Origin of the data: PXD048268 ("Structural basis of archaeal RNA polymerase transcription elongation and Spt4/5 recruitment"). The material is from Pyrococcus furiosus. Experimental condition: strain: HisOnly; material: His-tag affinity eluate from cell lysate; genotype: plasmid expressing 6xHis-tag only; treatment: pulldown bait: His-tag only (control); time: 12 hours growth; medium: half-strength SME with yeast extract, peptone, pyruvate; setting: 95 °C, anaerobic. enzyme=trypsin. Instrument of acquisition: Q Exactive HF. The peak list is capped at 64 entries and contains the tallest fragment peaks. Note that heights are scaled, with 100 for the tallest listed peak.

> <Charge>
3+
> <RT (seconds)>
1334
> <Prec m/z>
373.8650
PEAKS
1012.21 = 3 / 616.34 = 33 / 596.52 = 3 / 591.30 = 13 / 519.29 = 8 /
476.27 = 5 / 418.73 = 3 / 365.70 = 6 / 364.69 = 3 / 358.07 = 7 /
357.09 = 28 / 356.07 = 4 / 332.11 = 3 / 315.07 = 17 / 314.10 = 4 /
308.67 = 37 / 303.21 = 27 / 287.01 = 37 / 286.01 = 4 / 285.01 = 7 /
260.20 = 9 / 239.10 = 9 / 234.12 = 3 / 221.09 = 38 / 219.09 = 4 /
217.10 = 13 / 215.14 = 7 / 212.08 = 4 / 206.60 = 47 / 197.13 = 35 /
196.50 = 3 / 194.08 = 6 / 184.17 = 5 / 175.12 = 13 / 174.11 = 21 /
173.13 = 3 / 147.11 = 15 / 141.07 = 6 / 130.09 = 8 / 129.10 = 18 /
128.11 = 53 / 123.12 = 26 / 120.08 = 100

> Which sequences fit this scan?
1) ELFNPTDKR	0.99

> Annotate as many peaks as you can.
  175.12 y1
  303.21 y2
  519.29 y4
  616.34 y5
  308.67 y5++
  365.70 y6++
  215.14 a2
  120.08 Imm-F

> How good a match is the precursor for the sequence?
The m/z should be 373.8646 in theory, so the error is +1.0 ppm.

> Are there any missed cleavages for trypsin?
The missed-cleavage count is 1, with no cut after K8.